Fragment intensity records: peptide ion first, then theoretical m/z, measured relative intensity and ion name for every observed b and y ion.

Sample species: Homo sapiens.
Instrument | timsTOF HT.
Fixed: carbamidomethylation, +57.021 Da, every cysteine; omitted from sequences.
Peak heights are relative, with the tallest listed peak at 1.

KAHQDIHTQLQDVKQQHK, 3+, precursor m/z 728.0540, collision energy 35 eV
412.230 0.597 y3
530.270 1.000 b9++
580.284 0.271 b5
586.812 0.618 b10++
626.344 0.694 y10++
693.368 0.188 b6
708.355 0.542 b12++
745.397 0.271 y12++
801.939 0.403 y13++
882.479 0.917 y7
992.011 0.583 y16++
1010.538 0.549 y8
1018.525 0.521 b17++
1123.622 0.618 y9

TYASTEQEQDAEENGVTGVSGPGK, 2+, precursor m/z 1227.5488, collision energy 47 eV
301.187 0.755 y3
445.241 0.594 y5
702.378 0.400 y8
781.336 0.348 b7
801.446 0.213 y9
1153.464 1.000 b10
1224.501 0.284 b11
1230.596 0.374 y13
1416.660 0.200 y15

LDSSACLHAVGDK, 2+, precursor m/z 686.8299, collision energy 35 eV
474.219 0.477 b5
489.267 1.000 y5
739.410 0.186 y7
899.440 0.506 y8
1057.510 0.181 y10
1144.542 0.253 y11

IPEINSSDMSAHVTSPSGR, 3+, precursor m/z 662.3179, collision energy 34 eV
340.187 0.281 b3
416.225 0.195 y4
420.720 0.696 y8++
503.257 0.288 y5
565.275 0.335 y11++
604.305 0.335 y6
622.788 0.077 y12++
641.790 0.748 b12++
654.346 0.182 b6
691.324 0.332 b13++
703.373 0.227 y7
709.820 0.380 y14++
766.842 1.000 y15++
823.384 0.192 y16++
840.432 0.527 y8
856.405 0.179 b8
887.905 0.208 y17++
911.469 0.112 y9
936.431 0.284 y18++
1244.569 0.208 y12
1331.601 0.089 y13

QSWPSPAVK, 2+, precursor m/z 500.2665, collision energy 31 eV
216.098 1.000 b2
246.181 0.357 y2
414.271 0.503 y4
501.303 0.369 y5
598.356 0.911 y6
784.435 0.414 y7
871.467 0.261 y8

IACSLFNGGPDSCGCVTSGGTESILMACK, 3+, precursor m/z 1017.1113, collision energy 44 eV
307.143 0.308 y2
378.181 0.509 y3
432.191 0.289 b4
509.221 0.742 y4
622.305 0.528 y5
692.344 0.314 b6
735.389 0.302 y6
806.387 0.245 b7
807.370 0.296 y15++
822.421 0.245 y7
863.408 0.176 b8
920.429 1.000 b9
1017.482 0.264 b10
1052.511 0.924 y9
1065.452 0.447 y20++
1093.963 0.937 y21++
1109.533 0.302 y10
1122.474 0.686 y22++
1166.554 0.705 y11
1219.541 0.308 b12
1253.586 0.208 y12
1354.634 0.233 y13

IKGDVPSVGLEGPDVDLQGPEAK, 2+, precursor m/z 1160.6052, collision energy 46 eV
414.235 0.890 b4
444.245 0.276 y4
513.303 0.534 b5
796.456 0.331 b8
853.478 0.282 b9
956.505 1.000 y9
1225.606 0.270 y12
1354.649 0.227 y13

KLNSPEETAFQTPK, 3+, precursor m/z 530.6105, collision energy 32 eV
244.166 0.941 y2
345.213 0.863 y3
443.261 0.510 b4
473.272 0.340 y4
540.314 0.274 b5
574.285 0.588 y10++
620.340 1.000 y5
669.357 0.444 b6
691.377 0.229 y6
792.425 0.477 y7
798.399 0.373 b7
899.447 0.314 b8
921.468 0.464 y8
970.484 0.196 b9

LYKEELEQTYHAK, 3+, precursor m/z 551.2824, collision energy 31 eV
218.150 0.283 y2
259.640 0.397 y4++
277.155 0.333 b2
310.164 0.683 y5++
332.171 0.243 b5++
355.209 0.327 y3
374.193 0.263 y6++
388.713 0.217 b6++
405.250 0.353 b3
438.714 0.397 y7++
453.234 0.243 b7++
517.264 0.280 b8++
518.272 0.397 y4
534.292 0.263 b4
559.777 0.300 y9++
567.787 0.197 b9++
619.320 0.547 y5
624.299 0.307 y10++
663.335 0.160 b5
688.346 1.000 y11++
717.849 0.320 b11++
747.378 0.310 y6
753.367 0.287 b12++
769.878 0.257 y12++
776.419 0.190 b6
876.421 0.377 y7
905.461 0.217 b7
989.505 0.107 y8
1033.520 0.173 b8
1118.548 0.313 y9
1247.590 0.180 y10

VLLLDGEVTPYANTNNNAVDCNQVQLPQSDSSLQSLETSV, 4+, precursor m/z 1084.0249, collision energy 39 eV
306.166 1.000 y3
326.244 0.836 b3
435.209 0.340 y4
554.355 0.277 b5
740.419 0.302 b7
763.383 0.289 y7
839.487 0.233 b8
940.535 0.459 b9
963.499 0.365 y9
1477.702 0.497 y14

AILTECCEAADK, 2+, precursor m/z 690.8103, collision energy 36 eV
399.260 1.000 b4
693.287 0.466 y6
853.318 0.689 y7
982.360 0.205 y8
1083.408 0.559 y9
1196.492 0.273 y10

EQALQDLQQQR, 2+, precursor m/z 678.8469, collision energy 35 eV
329.146 1.000 b3
431.236 0.487 y3
442.230 0.282 b4
559.295 0.530 y4
672.379 0.667 y5
685.315 0.872 b6
787.406 0.342 y6
915.464 0.496 y7
1028.548 0.427 y8
1099.585 0.393 y9